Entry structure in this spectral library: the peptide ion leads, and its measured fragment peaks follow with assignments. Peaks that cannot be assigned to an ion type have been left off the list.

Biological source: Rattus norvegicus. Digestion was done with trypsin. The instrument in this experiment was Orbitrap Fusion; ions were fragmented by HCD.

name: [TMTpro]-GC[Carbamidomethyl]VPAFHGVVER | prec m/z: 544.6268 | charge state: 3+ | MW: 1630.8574
m/z | RelativeIntensity | annotation
120.081 | 287 | immonium F
141.102 | 108 | int. PA-CO
158.092 | 47 | y1-NH3
169.097 | 150 | int. PA
175.119 | 358 | y1
195.088 | 119 | int. HG
229.118 | 50 | int. VE
256.166 | 49 | int. GVV
257.140 | 72 | int. FH-CO
285.135 | 120 | int. FH
287.135 | 88 | y2-NH3
294.156 | 109 | int. HGV
304.162 | 48 | y2
305.214 | 85 | whole tag
316.166 | 40 | int. PAF
342.156 | 44 | int. FHG
348.693 | 474 | y6++
362.236 | 199 | b1
386.203 | 63 | y3-NH3
393.225 | 69 | int. HGVV
403.230 | 81 | y3
453.224 | 42 | int. PAFH
494.272 | 231 | a2
502.298 | 110 | y4
506.272 | 104 | y9++
510.246 | 40 | int. PAFHG
522.267 | 969 | b2
559.320 | 1000 | y5
565.791 | 66 | b8++
593.340 | 340 | a3
609.314 | 53 | int. PAFHGV
621.335 | 808 | b3
679.352 | 37 | y6-NH3
696.379 | 463 | y6
761.430 | 79 | a5
789.425 | 270 | b5
843.447 | 229 | y7
908.499 | 70 | a6
914.485 | 177 | y8
936.494 | 82 | b6
1011.537 | 494 | y9
Probability correct: 0.99

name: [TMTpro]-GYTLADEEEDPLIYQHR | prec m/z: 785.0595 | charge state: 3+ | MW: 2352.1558
m/z | RelativeIntensity | annotation
175.119 | 510 | y1
183.149 | 427 | int. PL-CO
187.071 | 104 | int. AD
211.144 | 352 | int. PL
217.082 | 147 | int. DE-CO
241.082 | 202 | int. EE-H2O
245.077 | 274 | int. DE
259.092 | 140 | int. EE
295.151 | 117 | y2-NH3
300.155 | 106 | int. LAD
305.214 | 293 | whole tag
312.178 | 182 | y2
324.228 | 92 | int. PLI
326.171 | 98 | int. DPL
356.109 | 106 | int. DEE-H2O
362.236 | 190 | b1
374.119 | 120 | int. DEE
440.236 | 235 | y3
463.764 | 151 | y7++
497.305 | 100 | a2
525.299 | 419 | b2
603.300 | 678 | y4
608.337 | 391 | b3-H2O
626.347 | 954 | b3
711.436 | 130 | a4
716.384 | 483 | y5
721.421 | 89 | b4-H2O
739.431 | 580 | b4
810.468 | 354 | b5
829.468 | 186 | y6
897.500 | 96 | a6
909.495 | 85 | y7-NH3
925.495 | 418 | b6
926.520 | 1000 | y7
1041.548 | 125 | y8
1054.537 | 102 | b7
Probability correct: 0.99

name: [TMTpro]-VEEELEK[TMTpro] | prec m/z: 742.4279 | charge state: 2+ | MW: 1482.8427
m/z | RelativeIntensity | annotation
305.214 | 762 | whole tag
376.288 | 513 | a1
388.135 | 58 | int. EEE
404.283 | 829 | b1
451.320 | 1000 | y1
505.331 | 86 | a2
533.326 | 425 | b2
562.353 | 53 | y2-H2O
580.363 | 420 | y2
634.373 | 66 | a3
662.368 | 374 | b3
693.447 | 361 | y3
733.424 | 107 | parent-H2O++
763.416 | 146 | a4
791.411 | 697 | b4
822.490 | 210 | y4
876.498 | 83 | a5
904.495 | 346 | b5
951.532 | 172 | y5
1005.543 | 66 | a6
1033.537 | 393 | b6
1062.563 | 56 | y6-H2O
1080.574 | 261 | y6
Probability correct: 0.98